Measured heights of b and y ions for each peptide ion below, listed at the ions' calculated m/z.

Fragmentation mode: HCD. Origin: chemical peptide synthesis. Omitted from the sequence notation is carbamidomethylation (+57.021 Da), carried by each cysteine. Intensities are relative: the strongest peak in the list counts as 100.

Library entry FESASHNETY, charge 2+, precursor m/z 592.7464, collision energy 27
182.081 / 40% "y(1)+"
277.118 / 62% "b(2)+"
283.129 / 25% "y(2)+"
364.150 / 9% "b(3)+"
387.164 / 1% "b(7)++"
435.187 / 1% "b(4)+"
451.686 / 9% "b(8)++"
502.209 / 12% "b(9)++"
526.214 / 2% "y(4)+"
659.278 / 4% "b(6)+"
663.273 / 8% "y(5)+"
750.305 / 13% "y(6)+"
773.321 / 5% "b(7)+"
821.342 / 11% "y(7)+"
902.364 / 30% "b(8)+"
908.374 / 100% "y(8)+"
1003.412 / 27% "b(9)+"
1037.417 / 16% "y(9)+"

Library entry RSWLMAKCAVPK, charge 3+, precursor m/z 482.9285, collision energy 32
147.113 / 28% "y(1)+"
215.614 / 1% "b(3)++"
244.166 / 100% "y(2)+"
272.156 / 1% "b(4)++"
287.655 / 1% "y(5)++"
337.676 / 1% "b(5)++"
343.234 / 4% "y(3)+"
351.702 / 4% "y(6)++"
387.221 / 4% "y(7)++"
414.271 / 3% "y(4)+"
430.220 / 20% "b(3)+"
437.242 / 1% "b(7)++"
452.741 / 2% "y(8)++"
517.257 / 13% "b(8)++"
543.304 / 53% "b(4)+"
552.776 / 23% "b(9)++"
574.302 / 16% "y(5)+"
602.310 / 8% "b(10)++"
602.323 / 8% "y(10)++"
650.836 / 2% "b(11)++"
674.344 / 29% "b(5)+"
702.397 / 8% "y(6)+"
745.381 / 32% "b(6)+"
773.434 / 9% "y(7)+"
873.476 / 12% "b(7)+"
904.474 / 3% "y(8)+"
1104.544 / 1% "b(9)+"

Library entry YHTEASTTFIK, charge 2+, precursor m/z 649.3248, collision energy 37
147.113 / 26% "y(1)+"
260.197 / 16% "y(2)+"
301.130 / 100% "b(2)+"
345.148 / 1% "b(6)++"
402.177 / 9% "b(3)+"
407.265 / 9% "y(3)+"
508.313 / 6% "y(4)+"
531.220 / 4% "b(4)+"
567.793 / 4% "y(10)++"
602.257 / 5% "b(5)+"
609.361 / 3% "y(5)+"
689.289 / 3% "b(6)+"
696.393 / 5% "y(6)+"
767.430 / 6% "y(7)+"
790.337 / 1% "b(7)+"
891.384 / 2% "b(8)+"
896.472 / 7% "y(8)+"
997.520 / 17% "y(9)+"
1038.453 / 1% "b(9)+"

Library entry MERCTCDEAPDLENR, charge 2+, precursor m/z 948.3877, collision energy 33
175.119 / 17% "y(1)+"
289.162 / 49% "y(2)+"
531.289 / 100% "y(4)+"
743.368 / 25% "y(6)+"
814.405 / 38% "y(7)+"
818.346 / 35% "y(13)++"
943.448 / 73% "y(8)+"
953.327 / 81% "b(7)+"
1082.370 / 31% "b(8)+"
1153.407 / 26% "b(9)+"
1218.505 / 15% "y(10)+"
1365.487 / 89% "b(11)+"
1607.613 / 16% "b(13)+"

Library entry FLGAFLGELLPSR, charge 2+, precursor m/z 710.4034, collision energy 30
175.119 / 6% "y(1)+"
261.160 / 27% "b(2)+"
262.151 / 3% "y(2)+"
318.181 / 34% "b(3)+"
359.204 / 44% "y(3)+"
389.218 / 24% "b(4)+"
472.288 / 16% "y(4)+"
536.287 / 12% "b(5)+"
585.372 / 14% "y(5)+"
649.371 / 8% "b(6)+"
714.414 / 12% "y(6)+"
771.436 / 100% "y(7)+"
884.520 / 58% "y(8)+"
948.519 / 5% "b(9)+"
1031.588 / 55% "y(9)+"
1102.625 / 8% "y(10)+"
1159.647 / 79% "y(11)+"

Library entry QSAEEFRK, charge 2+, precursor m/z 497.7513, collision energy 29
147.113 / 27% "y(1)+"
390.206 / 26% "y(6)++"
424.698 / 80% "b(7)++"
450.282 / 31% "y(3)+"
579.325 / 84% "y(4)+"
708.367 / 35% "y(5)+"
779.405 / 100% "y(6)+"

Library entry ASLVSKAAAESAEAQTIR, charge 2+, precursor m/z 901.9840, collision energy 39
159.076 / 16% "b(2)+"
175.119 / 67% "y(1)+"
272.160 / 45% "b(3)+"
288.203 / 14% "y(2)+"
371.229 / 18% "b(4)+"
389.251 / 10% "y(3)+"
458.261 / 7% "b(5)+"
517.309 / 4% "y(4)+"
588.346 / 54% "y(5)+"
657.393 / 10% "b(7)+"
717.389 / 12% "y(6)+"
728.430 / 4% "b(8)+"
788.426 / 13% "y(7)+"
875.458 / 52% "y(8)+"
1004.501 / 40% "y(9)+"
1075.538 / 62% "y(10)+"
1146.575 / 89% "y(11)+"
1217.612 / 100% "y(12)+"
1345.707 / 24% "y(13)+"
1414.717 / 6% "b(15)+"
1432.739 / 47% "y(14)+"
1531.807 / 8% "y(15)+"

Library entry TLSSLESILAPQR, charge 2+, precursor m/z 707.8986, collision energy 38
175.119 / 99% "y(1)+"
215.139 / 100% "b(2)+"
400.230 / 52% "y(3)+"
471.267 / 43% "y(4)+"
584.352 / 41% "y(5)+"
697.436 / 14% "y(6)+"
784.468 / 44% "y(7)+"
913.510 / 52% "y(8)+"
1026.594 / 21% "y(9)+"
1113.626 / 17% "y(10)+"
1200.658 / 34% "y(11)+"

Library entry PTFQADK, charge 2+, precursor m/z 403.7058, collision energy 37
147.113 / 100% "y(1)+"
199.108 / 6% "b(2)+"
262.140 / 20% "y(2)+"
333.177 / 23% "y(3)+"
461.235 / 4% "y(4)+"
608.304 / 5% "y(5)+"
709.352 / 9% "y(6)+"

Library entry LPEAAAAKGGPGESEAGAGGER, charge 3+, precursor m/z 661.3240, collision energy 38
175.119 / 28% "y(1)+"
211.144 / 35% "b(2)+"
245.124 / 2% "y(5)++"
304.162 / 3% "y(2)+"
340.187 / 22% "b(3)+"
361.183 / 6% "y(3)+"
411.224 / 11% "b(4)+"
418.204 / 32% "y(4)+"
482.261 / 5% "b(5)+"
482.267 / 5% "b(11)++"
489.242 / 19% "y(5)+"
546.263 / 84% "y(6)+"
553.298 / 4% "b(6)+"
558.749 / 15% "y(12)++"
587.260 / 3% "y(13)++"
615.771 / 2% "y(14)++"
617.300 / 86% "y(7)+"
679.818 / 47% "y(15)++"
715.337 / 24% "y(16)++"
746.343 / 29% "y(8)+"
750.856 / 23% "y(17)++"
786.374 / 23% "y(18)++"
821.893 / 41% "y(19)++"
833.375 / 59% "y(9)+"
866.473 / 2% "b(10)+"
886.414 / 29% "y(20)++"
934.940 / 6% "y(21)++"
962.417 / 9% "y(10)+"
1019.439 / 18% "y(11)+"
1116.492 / 37% "y(12)+"
1173.513 / 30% "y(13)+"
1230.535 / 100% "y(14)+"
1358.630 / 17% "y(15)+"
1429.667 / 7% "y(16)+"
1500.704 / 3% "y(17)+"